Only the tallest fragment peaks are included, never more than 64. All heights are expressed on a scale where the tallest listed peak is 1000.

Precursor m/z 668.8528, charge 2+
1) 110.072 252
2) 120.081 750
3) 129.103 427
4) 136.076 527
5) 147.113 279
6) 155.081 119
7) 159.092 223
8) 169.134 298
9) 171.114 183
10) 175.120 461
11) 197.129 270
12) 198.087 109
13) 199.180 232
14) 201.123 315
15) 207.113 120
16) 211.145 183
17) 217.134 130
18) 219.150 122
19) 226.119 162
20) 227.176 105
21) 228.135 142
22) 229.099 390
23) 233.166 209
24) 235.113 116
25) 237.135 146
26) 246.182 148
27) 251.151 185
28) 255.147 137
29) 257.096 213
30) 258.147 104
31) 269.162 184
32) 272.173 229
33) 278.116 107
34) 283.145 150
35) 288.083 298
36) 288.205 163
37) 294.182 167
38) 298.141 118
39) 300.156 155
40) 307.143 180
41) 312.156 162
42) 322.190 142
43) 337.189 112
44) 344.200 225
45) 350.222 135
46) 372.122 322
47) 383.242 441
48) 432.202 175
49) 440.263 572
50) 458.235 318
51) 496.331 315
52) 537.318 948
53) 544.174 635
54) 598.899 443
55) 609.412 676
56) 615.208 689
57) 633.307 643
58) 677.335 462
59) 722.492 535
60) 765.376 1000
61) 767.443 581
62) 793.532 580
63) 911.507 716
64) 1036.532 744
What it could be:
  C(+39.99)LDGDALLLHVK: moderate, 75%
Precursor neutral mass: 1335.691 Da
Peaks accounted for:
ion	m/z
Imm-H	110.072
y1-H2O	129.103
y1	147.113
a2	229.099
y2	246.182
b2	257.096
internal DGD	288.083
internal DAL	300.156
internal LHV	350.222
b3	372.122
y3	383.242
y4	496.331
b5	544.174
y5	609.412
b6	615.208
y6	722.492
y7	793.532

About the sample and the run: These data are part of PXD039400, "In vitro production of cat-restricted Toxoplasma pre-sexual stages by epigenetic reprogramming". Species listed for the study: Homo sapiens and Toxoplasma gondii RH. Sample conditions: strain: RH AP2XII-1 mAID / AP2XI-2 mAID; material: infected human foreskin fibroblast cells; genotype: AP2XII-1 and AP2XI-2 conditional double knockdown (auxin-inducible degron); treatment: indole-3-acetic acid (AP2 depletion); time: 48 h; medium: DMEM with 10% fetal bovine serum. Protease used: trypsin. Mass spectrometer used: Q Exactive HF.